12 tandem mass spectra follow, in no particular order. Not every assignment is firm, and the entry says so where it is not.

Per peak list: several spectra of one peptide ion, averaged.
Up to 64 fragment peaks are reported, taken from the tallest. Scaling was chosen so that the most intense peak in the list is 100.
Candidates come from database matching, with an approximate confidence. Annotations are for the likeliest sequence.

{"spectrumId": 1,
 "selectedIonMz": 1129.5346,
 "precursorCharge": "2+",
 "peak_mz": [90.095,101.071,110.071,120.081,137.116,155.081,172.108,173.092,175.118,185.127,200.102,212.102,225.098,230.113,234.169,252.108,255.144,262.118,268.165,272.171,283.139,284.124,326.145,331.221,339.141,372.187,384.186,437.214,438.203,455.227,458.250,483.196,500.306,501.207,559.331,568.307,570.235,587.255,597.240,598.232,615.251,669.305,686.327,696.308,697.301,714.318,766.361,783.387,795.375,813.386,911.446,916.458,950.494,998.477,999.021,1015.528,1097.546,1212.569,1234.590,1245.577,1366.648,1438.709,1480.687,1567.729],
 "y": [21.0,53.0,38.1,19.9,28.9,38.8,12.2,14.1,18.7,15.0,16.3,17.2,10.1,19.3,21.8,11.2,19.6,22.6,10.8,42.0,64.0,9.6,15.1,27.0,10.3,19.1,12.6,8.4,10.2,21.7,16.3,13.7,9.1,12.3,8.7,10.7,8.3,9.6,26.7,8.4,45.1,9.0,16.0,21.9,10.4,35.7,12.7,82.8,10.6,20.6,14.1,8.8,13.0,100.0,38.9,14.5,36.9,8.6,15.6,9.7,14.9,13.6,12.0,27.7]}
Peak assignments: y1 175.118, y2 272.171, y3 458.250, y6 783.387, y7 911.446, y8 998.477, y9 1097.546, y10 1212.569, b2 173.092, b4 372.187, y2-NH3 255.144, y5-NH3 669.305, y6-NH3 766.361, b2-H2O 155.081, b3-H2O 283.139, b3-NH3 284.124, b5-H2O 455.227, b6-H2O 568.307, int QA-CO 172.108, int QA 200.102, int PN 212.102, int TQ 230.113, int PNN 326.145, imm(Q) 101.071
Ranking:
1. ATQATLSNAM[+57.0215]DVSQPNNWPR 99%
Bonds covered: 10 of 19
From protein: Threonine synthase (thrC, P00934)

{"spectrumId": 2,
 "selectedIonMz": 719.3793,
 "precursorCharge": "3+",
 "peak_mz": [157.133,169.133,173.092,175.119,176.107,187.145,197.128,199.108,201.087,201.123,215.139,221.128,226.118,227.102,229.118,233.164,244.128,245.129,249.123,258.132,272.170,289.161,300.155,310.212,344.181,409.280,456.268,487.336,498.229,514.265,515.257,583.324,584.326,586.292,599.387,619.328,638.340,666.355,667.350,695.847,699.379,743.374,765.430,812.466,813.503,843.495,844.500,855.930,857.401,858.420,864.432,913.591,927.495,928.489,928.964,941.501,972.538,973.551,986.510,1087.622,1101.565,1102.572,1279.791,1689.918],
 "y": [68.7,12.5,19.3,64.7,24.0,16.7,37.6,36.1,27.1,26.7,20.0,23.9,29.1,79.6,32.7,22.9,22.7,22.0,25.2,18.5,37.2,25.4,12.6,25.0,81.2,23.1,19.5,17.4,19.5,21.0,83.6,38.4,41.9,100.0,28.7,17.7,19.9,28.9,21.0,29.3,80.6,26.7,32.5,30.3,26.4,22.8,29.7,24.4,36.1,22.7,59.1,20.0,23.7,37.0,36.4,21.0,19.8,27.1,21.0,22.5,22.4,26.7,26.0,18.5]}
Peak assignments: y1 175.119, y2 289.161, y4 515.257, y4²⁺ 258.132, y5 586.292, y6 699.379, y7 812.466, y8 941.501, b2 201.087, y4-NH3 498.229, y4-H2O²⁺ 249.123, b5-H2O 514.265, a2 173.092
Ranking:
1. EAIFALAQ[+0.9840]IEQELIAPENR 55%
2. EAIFALAQIEQ[+0.9840]ELIAPENR 35%
From protein: D-tagatose-1,6-bisphosphate aldolase subunit GatZ (gatZ, P0C8J8)

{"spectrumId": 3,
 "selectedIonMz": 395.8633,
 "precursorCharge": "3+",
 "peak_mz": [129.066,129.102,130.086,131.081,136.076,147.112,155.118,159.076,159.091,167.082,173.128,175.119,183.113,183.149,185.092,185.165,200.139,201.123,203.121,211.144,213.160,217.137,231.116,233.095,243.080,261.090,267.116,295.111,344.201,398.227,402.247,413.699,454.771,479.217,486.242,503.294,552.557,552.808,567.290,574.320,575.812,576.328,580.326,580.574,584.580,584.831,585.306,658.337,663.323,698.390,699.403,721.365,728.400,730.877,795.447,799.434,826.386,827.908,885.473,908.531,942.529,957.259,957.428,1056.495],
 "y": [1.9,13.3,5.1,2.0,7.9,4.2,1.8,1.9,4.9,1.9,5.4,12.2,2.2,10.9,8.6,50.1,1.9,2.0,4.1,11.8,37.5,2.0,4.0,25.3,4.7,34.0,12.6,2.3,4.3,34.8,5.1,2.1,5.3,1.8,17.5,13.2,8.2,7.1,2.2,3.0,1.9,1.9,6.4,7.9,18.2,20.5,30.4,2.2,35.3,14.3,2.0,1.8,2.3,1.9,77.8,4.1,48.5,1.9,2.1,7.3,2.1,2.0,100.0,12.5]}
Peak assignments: y1 175.119, y4 402.247, y5 503.294, y6 663.323, y7 826.386, y7²⁺ 413.699, b2 213.160, a2 185.165, imm(Y) 136.076
Ranking:
1. IVM[+15.9949]YC[+57.0215]TGGIR 99%
Bonds covered: 6 of 9
From protein: tRNA uridine(34) hydroxylase (trhO, P24188)

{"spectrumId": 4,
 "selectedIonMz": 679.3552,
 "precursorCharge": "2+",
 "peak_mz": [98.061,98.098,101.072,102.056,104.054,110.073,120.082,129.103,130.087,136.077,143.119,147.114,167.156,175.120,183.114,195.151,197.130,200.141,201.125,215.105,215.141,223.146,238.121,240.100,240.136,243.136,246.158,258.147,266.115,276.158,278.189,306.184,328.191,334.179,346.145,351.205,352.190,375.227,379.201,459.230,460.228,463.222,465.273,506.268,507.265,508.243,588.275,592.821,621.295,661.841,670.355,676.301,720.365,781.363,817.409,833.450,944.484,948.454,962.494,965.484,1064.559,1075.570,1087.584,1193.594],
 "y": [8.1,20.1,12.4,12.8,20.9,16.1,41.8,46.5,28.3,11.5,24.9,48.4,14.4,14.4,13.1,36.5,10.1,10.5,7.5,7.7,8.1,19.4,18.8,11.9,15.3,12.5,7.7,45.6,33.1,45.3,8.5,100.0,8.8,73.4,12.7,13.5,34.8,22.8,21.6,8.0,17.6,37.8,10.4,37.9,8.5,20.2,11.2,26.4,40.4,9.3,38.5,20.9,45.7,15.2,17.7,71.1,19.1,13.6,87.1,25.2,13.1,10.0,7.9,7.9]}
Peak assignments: y1 147.114, y2 276.158, y3 375.227, y4 506.268, y5 621.295, y6 720.365, y7 833.450, y8 962.494, y9 1075.570, y1-H2O 129.103, y1-NH3 130.087, y2-H2O 258.147, y8-H2O 944.484, b2-NH3 266.115, b3-NH3 379.201, b4-H2O 507.265, b4-NH3 508.243, b8-H2O 965.484, b9-H2O 1064.559, b10-H2O 1193.594, precursor-H2O²⁺ 670.355, int VD 215.105, int LE-CO 215.141, int LE 243.136, int LVD 328.191, int VDM 346.145, int LVDM 459.230, imm(Q) 101.072, imm(E) 102.056, imm(M) 104.054
Ranking:
1. [+57.0215]-QPLELVDMVEK 99%
Bonds covered: 9 of 10
From protein: Small ribosomal subunit protein uS9 (rpsI, P0A7X3)

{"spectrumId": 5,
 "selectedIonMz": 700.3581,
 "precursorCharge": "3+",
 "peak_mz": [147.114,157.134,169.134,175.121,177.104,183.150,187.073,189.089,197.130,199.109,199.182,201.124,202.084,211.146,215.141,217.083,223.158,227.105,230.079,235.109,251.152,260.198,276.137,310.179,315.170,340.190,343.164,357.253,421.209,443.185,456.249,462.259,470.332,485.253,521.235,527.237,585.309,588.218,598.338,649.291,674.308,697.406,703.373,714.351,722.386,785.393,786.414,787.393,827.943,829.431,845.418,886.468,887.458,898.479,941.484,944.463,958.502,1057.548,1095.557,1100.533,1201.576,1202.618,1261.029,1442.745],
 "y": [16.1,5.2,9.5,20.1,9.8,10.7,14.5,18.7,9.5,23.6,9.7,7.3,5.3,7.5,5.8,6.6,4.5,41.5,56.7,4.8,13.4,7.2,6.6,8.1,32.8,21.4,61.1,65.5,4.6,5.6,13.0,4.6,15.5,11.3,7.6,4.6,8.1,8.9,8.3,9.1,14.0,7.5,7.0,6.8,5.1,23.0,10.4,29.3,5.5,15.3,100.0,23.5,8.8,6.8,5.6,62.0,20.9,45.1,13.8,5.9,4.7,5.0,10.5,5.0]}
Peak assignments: y1 147.114, y2 310.179, y4 585.309, y5 714.351, y6 785.393, y7 898.479, y9 1100.533, b3 276.137, b5 527.237, b6 674.308, b7 787.393, b8 886.468, y3-NH3 421.209, a2 177.104, b8 iso1 887.458
Ranking:
1. GFAH[+57.0215]GFLVLSDIAEFQYK 70%
2. [+57.0215]-GFAHGFLVLSDIAEFQYK 25%
From protein: dTDP-4-dehydrorhamnose 3,5-epimerase (rfbC, P37745)

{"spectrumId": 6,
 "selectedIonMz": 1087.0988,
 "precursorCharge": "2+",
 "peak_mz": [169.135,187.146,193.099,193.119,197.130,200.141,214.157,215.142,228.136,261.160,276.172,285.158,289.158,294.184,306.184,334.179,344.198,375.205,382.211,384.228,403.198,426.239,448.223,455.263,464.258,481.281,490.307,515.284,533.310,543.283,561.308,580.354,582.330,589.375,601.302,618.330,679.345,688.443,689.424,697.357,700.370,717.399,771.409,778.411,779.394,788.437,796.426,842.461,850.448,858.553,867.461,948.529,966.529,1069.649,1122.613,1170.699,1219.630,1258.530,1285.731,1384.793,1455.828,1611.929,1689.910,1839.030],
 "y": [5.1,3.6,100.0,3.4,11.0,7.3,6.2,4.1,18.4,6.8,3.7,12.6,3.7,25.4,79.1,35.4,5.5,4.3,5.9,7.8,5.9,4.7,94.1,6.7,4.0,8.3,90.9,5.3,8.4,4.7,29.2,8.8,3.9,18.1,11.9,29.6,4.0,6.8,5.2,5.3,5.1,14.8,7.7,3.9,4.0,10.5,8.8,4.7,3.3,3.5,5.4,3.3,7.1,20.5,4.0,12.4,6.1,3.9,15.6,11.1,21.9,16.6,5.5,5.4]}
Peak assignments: y2 294.184, y4 490.307, y5 589.375, y6 688.443, y8 858.553, y10 1069.649, y11 1170.699, y12 1285.731, y13 1384.793, y14 1455.828, y16 1611.929, y2-H2O 276.172, b5-H2O 601.302, b6-H2O 700.370, b7-H2O 771.409, int GVA 228.136, int NIG 285.158, int PVF 344.198, int PNGL 382.211, int NIGV 384.228, int PNGLV 481.281, int PNGLVV 580.354
Ranking:
1. [+58.0055]-YINIGVAVDTPNGLVVPVFK 99%
Bonds covered: 11 of 19
From protein: Dihydrolipoyllysine-residue acetyltransferase component of pyruvate dehydrogenase complex (aceF, P06959)

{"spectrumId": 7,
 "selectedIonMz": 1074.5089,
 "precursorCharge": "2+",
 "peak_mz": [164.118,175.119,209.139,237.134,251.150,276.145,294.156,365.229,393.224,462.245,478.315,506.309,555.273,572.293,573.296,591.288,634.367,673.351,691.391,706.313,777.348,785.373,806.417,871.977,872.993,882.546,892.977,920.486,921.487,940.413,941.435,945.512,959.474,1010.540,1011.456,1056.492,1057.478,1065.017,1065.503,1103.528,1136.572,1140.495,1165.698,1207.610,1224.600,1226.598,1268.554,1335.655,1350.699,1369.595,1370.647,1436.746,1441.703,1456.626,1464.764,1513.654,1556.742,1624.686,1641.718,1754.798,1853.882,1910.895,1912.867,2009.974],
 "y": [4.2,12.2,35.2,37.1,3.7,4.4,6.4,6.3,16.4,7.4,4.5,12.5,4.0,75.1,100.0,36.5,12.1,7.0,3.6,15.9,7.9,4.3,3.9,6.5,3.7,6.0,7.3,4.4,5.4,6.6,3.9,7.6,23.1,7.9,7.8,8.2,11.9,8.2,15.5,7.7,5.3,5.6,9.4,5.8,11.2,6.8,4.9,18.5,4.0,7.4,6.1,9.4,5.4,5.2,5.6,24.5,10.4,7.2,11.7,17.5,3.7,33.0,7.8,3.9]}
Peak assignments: y1 175.119, b2 237.134, b3 294.156, b4 393.224, b5 506.309, b6 634.367, b7 691.391, b11 1136.572, b12 1207.610, b14 1441.703, y14-H2O 1624.686, b3-H2O 276.145, a2 209.139, a4 365.229, a5 478.315, precursor-H2O²⁺ 1065.503
Ranking:
1. HVGVLQGSTQEAYANE[+31.9898]AWR 99%
Bonds covered: 10 of 18

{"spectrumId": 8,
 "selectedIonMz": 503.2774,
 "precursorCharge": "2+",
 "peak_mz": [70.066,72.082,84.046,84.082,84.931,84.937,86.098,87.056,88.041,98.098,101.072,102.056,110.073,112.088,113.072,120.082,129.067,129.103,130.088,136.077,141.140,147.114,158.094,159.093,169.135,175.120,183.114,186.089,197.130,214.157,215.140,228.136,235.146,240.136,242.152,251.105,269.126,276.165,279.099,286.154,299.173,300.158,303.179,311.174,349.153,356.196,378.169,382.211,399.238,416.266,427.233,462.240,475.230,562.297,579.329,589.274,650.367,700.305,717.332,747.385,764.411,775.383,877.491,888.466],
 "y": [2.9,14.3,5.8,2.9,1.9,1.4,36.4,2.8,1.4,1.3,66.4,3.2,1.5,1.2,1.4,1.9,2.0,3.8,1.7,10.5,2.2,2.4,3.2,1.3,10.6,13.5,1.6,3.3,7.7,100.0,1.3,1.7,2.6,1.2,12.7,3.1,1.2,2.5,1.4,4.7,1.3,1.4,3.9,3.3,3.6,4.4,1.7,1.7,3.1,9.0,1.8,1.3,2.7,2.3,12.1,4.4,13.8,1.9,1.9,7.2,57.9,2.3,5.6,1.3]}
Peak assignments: y1 175.120, y2 303.179, y3 416.266, y4 579.329, y5 650.367, y6 764.411, y7 877.491, b1 129.067, b2 242.152, b3 356.196, b4 427.233, y1-NH3 158.094, y2-NH3 286.154, y3-NH3 399.238, y4-NH3 562.297, y6-NH3 747.385, a1 101.072, a2 214.157, int NA 186.089, int LN 228.136, int LNA 299.173, int NAY 349.153, int LNAY 462.240, imm(Q-NH3) 84.046, imm(L/I) 86.098, imm(N) 87.056, imm(R-NH3) 112.088, imm(Y) 136.077
Ranking:
1. [+57.0215]-ALNAYLQR 99%
Bonds covered: 7 of 7
From protein: Threonine--tRNA ligase (thrS, P0A8M3)

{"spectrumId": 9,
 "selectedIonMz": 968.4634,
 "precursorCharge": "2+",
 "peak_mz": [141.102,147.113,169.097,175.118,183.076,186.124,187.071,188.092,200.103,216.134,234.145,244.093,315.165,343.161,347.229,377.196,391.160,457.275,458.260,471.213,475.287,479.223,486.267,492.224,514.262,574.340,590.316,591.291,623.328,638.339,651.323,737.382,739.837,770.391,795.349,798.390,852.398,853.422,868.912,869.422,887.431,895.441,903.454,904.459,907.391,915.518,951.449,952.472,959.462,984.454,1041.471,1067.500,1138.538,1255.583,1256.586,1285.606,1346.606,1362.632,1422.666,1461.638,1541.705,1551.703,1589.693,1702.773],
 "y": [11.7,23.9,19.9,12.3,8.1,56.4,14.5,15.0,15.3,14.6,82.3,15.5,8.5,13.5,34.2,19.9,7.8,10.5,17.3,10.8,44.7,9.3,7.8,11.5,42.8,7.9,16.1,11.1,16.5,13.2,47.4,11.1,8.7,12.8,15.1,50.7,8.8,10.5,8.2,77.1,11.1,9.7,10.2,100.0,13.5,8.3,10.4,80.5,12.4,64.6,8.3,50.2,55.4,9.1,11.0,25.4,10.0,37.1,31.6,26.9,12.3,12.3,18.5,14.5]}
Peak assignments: y1 147.113, y2 234.145, y3 347.229, y4 475.287, y5 590.316, y6 737.382, y8 895.441, y9 952.472, y15²⁺ 868.912, b2 200.103, b8 984.454, b9 1041.471, b12 1346.606, b13 1461.638, b14 1589.693, b14²⁺ 795.349, b15 1702.773, y2-H2O 216.134, y4-H2O 457.275, y4-NH3 458.260, b2-NH3 183.076, b7-H2O 852.398, precursor-H2O²⁺ 959.462, int FDQ 391.160
Ranking:
1. AQK[+58.0055]EHFANGGTFDQISK 99%
Bonds covered: 9 of 16
From protein: Sulfate-binding protein (sbp, P0AG78)

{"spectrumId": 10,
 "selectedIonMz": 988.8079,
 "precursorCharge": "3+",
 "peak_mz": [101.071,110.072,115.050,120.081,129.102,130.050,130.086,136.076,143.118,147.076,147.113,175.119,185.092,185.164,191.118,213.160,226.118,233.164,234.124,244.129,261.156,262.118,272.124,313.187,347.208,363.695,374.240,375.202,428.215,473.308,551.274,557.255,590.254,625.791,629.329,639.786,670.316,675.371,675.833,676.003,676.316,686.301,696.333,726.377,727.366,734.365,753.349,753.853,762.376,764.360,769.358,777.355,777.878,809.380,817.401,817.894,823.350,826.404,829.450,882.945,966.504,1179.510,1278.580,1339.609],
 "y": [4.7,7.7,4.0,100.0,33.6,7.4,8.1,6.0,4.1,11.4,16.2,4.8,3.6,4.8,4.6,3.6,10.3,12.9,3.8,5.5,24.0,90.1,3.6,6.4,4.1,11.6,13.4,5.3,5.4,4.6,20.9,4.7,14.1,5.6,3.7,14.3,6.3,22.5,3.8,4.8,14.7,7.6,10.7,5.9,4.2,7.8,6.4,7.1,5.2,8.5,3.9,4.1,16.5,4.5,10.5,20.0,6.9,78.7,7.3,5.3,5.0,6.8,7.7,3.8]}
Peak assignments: y1 147.113, y2 261.156, y3 374.240, y4 473.308, y7 829.450, y8 966.504, y11 1339.609, y11²⁺ 670.316, y12²⁺ 734.365, y13²⁺ 777.878, y14²⁺ 826.404, y15²⁺ 882.945, b8 764.360, y1-H2O 129.102, y1-NH3 130.086, y2-NH3 244.129, y13-NH3²⁺ 769.358, y14-H2O²⁺ 817.401, y14-NH3²⁺ 817.894, int GG 115.050, int PS 185.092, int VL-CO 185.164, int VL 213.160, int PSK 313.187, int PSKD 428.215, int PSKDE 557.255, int PSKDEE 686.301, imm(Q) 101.071, imm(H) 110.072, imm(F) 120.081
Ranking:
1. RGAFAM[+15.9949]GGM[+15.9949]AAFIPSKDEEHNNQVLNK 90%
Bonds covered: 12 of 26
From protein: Malate synthase A (aceB, P08997)

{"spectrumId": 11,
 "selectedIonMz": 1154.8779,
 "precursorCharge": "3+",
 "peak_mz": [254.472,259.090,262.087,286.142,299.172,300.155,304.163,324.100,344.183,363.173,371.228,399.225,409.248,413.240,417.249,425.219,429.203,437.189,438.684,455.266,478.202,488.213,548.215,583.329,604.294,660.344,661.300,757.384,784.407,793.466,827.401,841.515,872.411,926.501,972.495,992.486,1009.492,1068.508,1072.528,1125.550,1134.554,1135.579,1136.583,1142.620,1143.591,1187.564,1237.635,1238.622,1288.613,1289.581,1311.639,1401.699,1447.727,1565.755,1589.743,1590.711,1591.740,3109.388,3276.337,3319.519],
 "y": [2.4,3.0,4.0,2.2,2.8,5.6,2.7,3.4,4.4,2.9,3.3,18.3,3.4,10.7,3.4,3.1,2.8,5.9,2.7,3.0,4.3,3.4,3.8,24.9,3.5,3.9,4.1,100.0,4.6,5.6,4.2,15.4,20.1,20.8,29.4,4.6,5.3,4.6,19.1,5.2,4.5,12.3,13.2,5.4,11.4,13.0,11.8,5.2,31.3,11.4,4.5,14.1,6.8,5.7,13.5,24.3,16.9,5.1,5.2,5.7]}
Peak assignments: y2 304.163, y3 417.249, y5 660.344, y6 757.384, y7 872.411, y9 1072.528, y10 1187.564, y11 1288.613, y12 1401.699, b4 413.240, b11 1136.583, b12 1237.635, y13-H2O 1589.743, int TC[+57.0215] 262.087, int DAV 286.142, int LDA 300.155, int LDAV 399.225, int PAGHD 478.202, b12 iso1 1238.622
Ranking:
1. ILDAVPAGHDFTPLM[+15.9949]TC[+57.0215]Y[+43.0058]LTDSLDPNELER 90%
Bonds covered: 12 of 29
From protein: Dihydroorotase (pyrC, P05020)

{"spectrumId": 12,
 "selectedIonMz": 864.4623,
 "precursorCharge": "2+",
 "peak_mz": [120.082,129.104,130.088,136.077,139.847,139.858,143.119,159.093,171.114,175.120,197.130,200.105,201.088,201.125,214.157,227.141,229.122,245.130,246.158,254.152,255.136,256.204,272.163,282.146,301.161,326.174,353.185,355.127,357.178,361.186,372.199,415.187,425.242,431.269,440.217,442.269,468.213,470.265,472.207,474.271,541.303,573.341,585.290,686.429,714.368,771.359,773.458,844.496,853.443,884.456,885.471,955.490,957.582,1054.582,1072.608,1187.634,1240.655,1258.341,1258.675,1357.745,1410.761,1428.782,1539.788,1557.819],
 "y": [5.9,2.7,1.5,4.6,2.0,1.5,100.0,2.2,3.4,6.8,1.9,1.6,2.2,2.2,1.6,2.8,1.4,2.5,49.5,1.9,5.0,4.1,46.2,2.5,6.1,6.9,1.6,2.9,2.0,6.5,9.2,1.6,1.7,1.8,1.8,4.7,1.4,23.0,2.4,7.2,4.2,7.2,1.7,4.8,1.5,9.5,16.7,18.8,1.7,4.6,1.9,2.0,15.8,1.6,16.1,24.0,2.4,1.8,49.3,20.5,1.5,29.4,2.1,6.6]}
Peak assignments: y1 175.120, y2 246.158, y3 361.186, y4 474.271, y5 573.341, y6 686.429, y7 773.458, y8 844.496, y9 957.582, y10 1072.608, y11 1187.634, y12 1258.675, y13 1357.745, y14 1428.782, y15 1557.819, b1 171.114, b4 470.265, b5 541.303, b7 771.359, b9 955.490, y12-H2O 1240.655, y14-H2O 1410.761, b2-H2O 282.146, b3-H2O 353.185, a1 143.119, a2 272.163, a4 442.269, int EA 201.088, int SL 201.125, int DL 229.122, int AVAD 357.178, int ADDL 415.187
Ranking:
1. [+71.0371]-VEAVADDLASLVLDAR 99%
Bonds covered: 15 of 15

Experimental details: Sample species: Escherichia coli. Fragmentation technique: HCD.